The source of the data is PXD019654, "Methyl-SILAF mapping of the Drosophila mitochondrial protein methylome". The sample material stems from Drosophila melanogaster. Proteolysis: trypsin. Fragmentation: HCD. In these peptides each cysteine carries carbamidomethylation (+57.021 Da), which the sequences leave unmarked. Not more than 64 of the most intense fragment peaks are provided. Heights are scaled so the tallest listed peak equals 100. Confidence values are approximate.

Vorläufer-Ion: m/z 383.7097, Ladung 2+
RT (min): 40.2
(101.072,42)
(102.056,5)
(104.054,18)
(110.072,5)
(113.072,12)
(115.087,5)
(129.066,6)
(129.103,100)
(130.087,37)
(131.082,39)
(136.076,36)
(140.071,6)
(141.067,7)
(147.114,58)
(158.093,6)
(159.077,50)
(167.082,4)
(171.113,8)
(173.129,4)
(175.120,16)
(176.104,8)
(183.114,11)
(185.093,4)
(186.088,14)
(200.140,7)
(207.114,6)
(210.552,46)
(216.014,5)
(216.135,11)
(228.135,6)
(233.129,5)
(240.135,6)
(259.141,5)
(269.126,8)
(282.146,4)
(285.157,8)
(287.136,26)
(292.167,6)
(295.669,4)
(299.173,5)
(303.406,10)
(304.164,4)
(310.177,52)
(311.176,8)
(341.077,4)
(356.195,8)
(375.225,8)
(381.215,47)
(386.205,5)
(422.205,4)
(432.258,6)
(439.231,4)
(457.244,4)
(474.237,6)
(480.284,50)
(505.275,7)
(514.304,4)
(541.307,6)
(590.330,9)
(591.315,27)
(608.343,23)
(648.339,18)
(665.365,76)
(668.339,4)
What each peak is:
y(1) +K	147.114
y(2) +Y	310.177
y(3) +A	381.215
y(4) +V	480.284
y(5) +Q	608.343
y(6) +G	665.365
b(2) +TG	159.077
b(3) +Q	287.136
b(4) +V	386.205
b(5) +A	457.244
y(1)-H2O	129.103
y(1)-NH3	130.087
y(2)-H2O	292.167
y(5)-NH3	591.315
y(6)-NH3	648.339
b(2)-H2O	141.067
b(3)-H2O	269.126
b(5)-H2O	439.231
a(2)	131.082
a(3)	259.141
GQ-CO internal	158.093
VA internal	171.113
GQ internal	186.088
QV-CO internal	200.140
QV internal	228.135
GQV internal	285.157
QVA internal	299.173
GQVA internal	356.195
imm Q	101.072
imm Y	136.076
Proposed peptide: TGQVAYK
Assignment confidence: 0.99
Mods: none
Molecular formula: C34H55N9O11
Matched intensity: 74%
Bonds covered: 6 of 6
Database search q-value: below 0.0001